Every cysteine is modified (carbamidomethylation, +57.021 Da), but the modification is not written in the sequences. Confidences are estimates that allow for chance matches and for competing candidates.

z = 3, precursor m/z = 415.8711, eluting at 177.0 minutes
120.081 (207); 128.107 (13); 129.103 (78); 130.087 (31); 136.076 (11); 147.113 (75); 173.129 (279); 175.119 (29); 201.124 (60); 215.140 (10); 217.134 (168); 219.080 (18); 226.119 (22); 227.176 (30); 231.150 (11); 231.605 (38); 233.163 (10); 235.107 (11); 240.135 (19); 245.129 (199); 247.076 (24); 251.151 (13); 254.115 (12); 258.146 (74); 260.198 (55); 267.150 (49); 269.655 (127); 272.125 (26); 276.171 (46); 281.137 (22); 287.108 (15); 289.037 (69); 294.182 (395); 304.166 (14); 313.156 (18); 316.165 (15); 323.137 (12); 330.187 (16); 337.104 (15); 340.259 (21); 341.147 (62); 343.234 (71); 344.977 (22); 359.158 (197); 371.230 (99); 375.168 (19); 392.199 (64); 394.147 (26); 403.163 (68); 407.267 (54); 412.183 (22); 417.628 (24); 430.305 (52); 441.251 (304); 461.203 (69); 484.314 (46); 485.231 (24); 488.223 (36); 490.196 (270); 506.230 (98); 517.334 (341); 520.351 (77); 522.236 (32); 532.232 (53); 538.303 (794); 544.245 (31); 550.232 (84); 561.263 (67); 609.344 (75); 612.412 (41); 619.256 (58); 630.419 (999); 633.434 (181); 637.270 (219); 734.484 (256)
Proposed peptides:
1. DKDMFAPFFK, confident, 99%
PTMs: none; Calculated mass: 1244.5900 Da; Mass error: +1.2 ppm; Explained intensity: 43%; Species: Toxoplasma gondii; Order taken from the database: D1-D3
Fragment matches:
| m/z | ion |
|---|---|
| 120.081 | immonium F |
| 129.103 | y1-18 |
| 130.087 | y1-17 |
| 147.113 | y1 |
| 226.119 | b2-18 |
| 269.655 | y4^2 |
| 276.171 | y2-18 |
| 294.182 | y2 |
| 316.165 | internal-FAP |
| 341.147 | b3-18 |
| 359.158 | b3 |
| 375.168 | internal-KDM |
| 392.199 | internal-PFF |
| 394.147 | internal-DMF |
| 441.251 | y3 |
| 490.196 | b4 |
| 522.236 | internal-KDMF |
| 538.303 | y4 |
| 609.344 | y5 |
| 619.256 | b5-18 |
| 637.270 | b5 |

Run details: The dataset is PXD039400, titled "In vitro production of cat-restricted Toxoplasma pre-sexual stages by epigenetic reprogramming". The study's record names Homo sapiens and Toxoplasma gondii RH. Sample conditions: strain: RH AP2XII-1 mAID / AP2XI-2 mAID; material: infected human foreskin fibroblast cells; genotype: AP2XII-1 and AP2XI-2 conditional double knockdown (auxin-inducible degron); treatment: indole-3-acetic acid (AP2 depletion); time: 48 h; medium: DMEM with 10% fetal bovine serum. Peptides were generated by digestion with trypsin. Instrument of acquisition: Q Exactive HF.